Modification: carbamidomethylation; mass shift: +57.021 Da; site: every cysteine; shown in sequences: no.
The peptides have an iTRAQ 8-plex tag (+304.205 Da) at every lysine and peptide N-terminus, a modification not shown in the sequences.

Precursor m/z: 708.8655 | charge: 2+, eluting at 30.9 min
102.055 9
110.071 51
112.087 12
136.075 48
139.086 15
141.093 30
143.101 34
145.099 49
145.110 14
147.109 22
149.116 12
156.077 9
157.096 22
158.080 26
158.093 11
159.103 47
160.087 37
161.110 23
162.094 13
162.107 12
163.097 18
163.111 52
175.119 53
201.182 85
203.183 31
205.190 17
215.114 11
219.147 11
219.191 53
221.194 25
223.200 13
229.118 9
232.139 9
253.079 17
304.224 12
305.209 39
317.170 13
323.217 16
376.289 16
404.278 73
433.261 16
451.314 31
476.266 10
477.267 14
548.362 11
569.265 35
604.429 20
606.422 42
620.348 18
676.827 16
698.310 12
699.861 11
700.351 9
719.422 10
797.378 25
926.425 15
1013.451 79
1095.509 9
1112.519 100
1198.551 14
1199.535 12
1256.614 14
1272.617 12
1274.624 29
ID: VSEVESSYGR, 0.99
PTMs: only the fixed ones
Error: -2.5 ppm
Intensity explained: 28%
Protein: Retinol dehydrogenase 14 (C7M84_012079, A0A3R7M0M2)
Position in protein: 152-161
Annotation:
mz,ion
1013.451,y9+
404.278,b1+
175.119,y1+
136.075,imm(Y)
569.265,y5+
797.378,y7+
620.348,b3+
376.289,a1+
926.425,y8+
112.087,imm(R-NH3)
698.310,y6+
699.861,p-H2O++
215.114,y2-NH3+
158.093,y1-NH3+
719.422,b4+
232.139,y2+
102.055,imm(E)
700.351,p-NH3++

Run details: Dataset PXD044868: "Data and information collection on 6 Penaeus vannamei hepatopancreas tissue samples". Source species: Penaeus vannamei. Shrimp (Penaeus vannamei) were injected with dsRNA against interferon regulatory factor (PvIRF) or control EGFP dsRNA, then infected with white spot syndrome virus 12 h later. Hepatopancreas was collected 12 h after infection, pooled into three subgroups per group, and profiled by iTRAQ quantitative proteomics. Sample conditions: material: hepatopancreas; treatment: white spot syndrome virus infection; time: 12 h post infection. The proteins had been digested by trypsin. MS/MS acquired on Q Exactive HF.